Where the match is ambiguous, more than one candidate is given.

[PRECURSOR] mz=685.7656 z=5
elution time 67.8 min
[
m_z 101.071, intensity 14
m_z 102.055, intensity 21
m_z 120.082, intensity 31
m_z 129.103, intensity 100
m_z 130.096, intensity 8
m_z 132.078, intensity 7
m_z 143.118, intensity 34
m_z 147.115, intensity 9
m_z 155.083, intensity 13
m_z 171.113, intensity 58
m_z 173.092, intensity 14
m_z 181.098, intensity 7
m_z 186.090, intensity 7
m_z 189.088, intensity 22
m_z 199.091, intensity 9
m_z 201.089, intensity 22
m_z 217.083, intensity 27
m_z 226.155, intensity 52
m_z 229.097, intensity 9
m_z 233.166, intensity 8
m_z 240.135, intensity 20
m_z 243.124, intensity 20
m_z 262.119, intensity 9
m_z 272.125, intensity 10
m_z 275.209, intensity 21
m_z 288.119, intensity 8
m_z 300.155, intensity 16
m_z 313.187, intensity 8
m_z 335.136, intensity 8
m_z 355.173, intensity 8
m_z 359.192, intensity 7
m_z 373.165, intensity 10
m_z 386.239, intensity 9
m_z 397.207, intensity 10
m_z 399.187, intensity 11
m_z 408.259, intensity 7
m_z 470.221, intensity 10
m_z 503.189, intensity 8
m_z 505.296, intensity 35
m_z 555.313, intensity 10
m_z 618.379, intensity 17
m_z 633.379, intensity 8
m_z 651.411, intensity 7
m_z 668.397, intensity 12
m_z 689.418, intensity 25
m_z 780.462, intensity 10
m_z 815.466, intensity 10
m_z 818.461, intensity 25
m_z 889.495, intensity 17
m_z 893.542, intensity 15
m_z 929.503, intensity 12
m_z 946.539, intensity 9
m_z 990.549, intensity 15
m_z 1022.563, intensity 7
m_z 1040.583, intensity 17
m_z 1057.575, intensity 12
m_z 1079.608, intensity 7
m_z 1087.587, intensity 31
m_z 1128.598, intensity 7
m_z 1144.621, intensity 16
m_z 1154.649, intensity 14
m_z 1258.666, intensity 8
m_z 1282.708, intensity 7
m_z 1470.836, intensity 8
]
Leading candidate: VAEPKPSKLELFNQALSEANNGPTAEAITEKK (prob. 90%)
Molecular formula: C150H246N40O51; Organism: Corynebacterium glutamicum; Observed mass: 3423.792 Da; Order taken from the database: V1-A2, K5-E10, L11-N20, T29-E30
Assignments:
[
m_z 101.071, intensity 14, assignment imm(Q)
m_z 102.055, intensity 21, assignment imm(E)
m_z 120.082, intensity 31, assignment imm(F)
m_z 129.103, intensity 100, assignment y1-H2O
m_z 130.096, intensity 8, assignment ?
m_z 132.078, intensity 7, assignment ?
m_z 143.118, intensity 34, assignment a2
m_z 147.115, intensity 9, assignment y1
m_z 155.083, intensity 13, assignment ?
m_z 171.113, intensity 58, assignment b2
m_z 173.092, intensity 14, assignment ?
m_z 181.098, intensity 7, assignment ?
m_z 186.090, intensity 7, assignment ?
m_z 189.088, intensity 22, assignment ?
m_z 199.091, intensity 9, assignment ?
m_z 201.089, intensity 22, assignment ?
m_z 217.083, intensity 27, assignment ?
m_z 226.155, intensity 52, assignment ?
m_z 229.097, intensity 9, assignment ?
m_z 233.166, intensity 8, assignment ?
m_z 240.135, intensity 20, assignment ?
m_z 243.124, intensity 20, assignment ?
m_z 262.119, intensity 9, assignment ?
m_z 272.125, intensity 10, assignment internal-AEA
m_z 275.209, intensity 21, assignment y2
m_z 288.119, intensity 8, assignment internal-SEA
m_z 300.155, intensity 16, assignment b3
m_z 313.187, intensity 8, assignment internal-KPS
m_z 335.136, intensity 8, assignment ?
m_z 355.173, intensity 8, assignment ?
m_z 359.192, intensity 7, assignment internal-TEK
m_z 373.165, intensity 10, assignment ?
m_z 386.239, intensity 9, assignment y3-H2O
m_z 397.207, intensity 10, assignment b4
m_z 399.187, intensity 11, assignment internal-PTAE
m_z 408.259, intensity 7, assignment ?
m_z 470.221, intensity 10, assignment internal-PTAEA
m_z 503.189, intensity 8, assignment ?
m_z 505.296, intensity 35, assignment y4
m_z 555.313, intensity 10, assignment internal-PSKLE
m_z 618.379, intensity 17, assignment y5
m_z 633.379, intensity 8, assignment ?
m_z 651.411, intensity 7, assignment ?
m_z 668.397, intensity 12, assignment internal-PSKLEL
m_z 689.418, intensity 25, assignment y6
m_z 780.462, intensity 10, assignment ?
m_z 815.466, intensity 10, assignment ?
m_z 818.461, intensity 25, assignment y7
m_z 889.495, intensity 17, assignment y8
m_z 893.542, intensity 15, assignment ?
m_z 929.503, intensity 12, assignment ?
m_z 946.539, intensity 9, assignment ?
m_z 990.549, intensity 15, assignment y9
m_z 1022.563, intensity 7, assignment ?
m_z 1040.583, intensity 17, assignment ?
m_z 1057.575, intensity 12, assignment ?
m_z 1079.608, intensity 7, assignment b10
m_z 1087.587, intensity 31, assignment y10
m_z 1128.598, intensity 7, assignment ?
m_z 1144.621, intensity 16, assignment y11
m_z 1154.649, intensity 14, assignment ?
m_z 1258.666, intensity 8, assignment y12
m_z 1282.708, intensity 7, assignment ?
m_z 1470.836, intensity 8, assignment ?
]

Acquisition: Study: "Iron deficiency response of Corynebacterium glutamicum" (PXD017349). In terms of species, the sample is from Corynebacterium glutamicum ATCC 13032. Recorded for this sample: strain: ATCC 13032; genotype: wild type; material: cells; medium: glucose minimal medium; time: late exponential phase; treatment: regular iron; dose: 36 µM iron. enzyme=trypsin. For these measurements the instrument was TripleTOF 6600.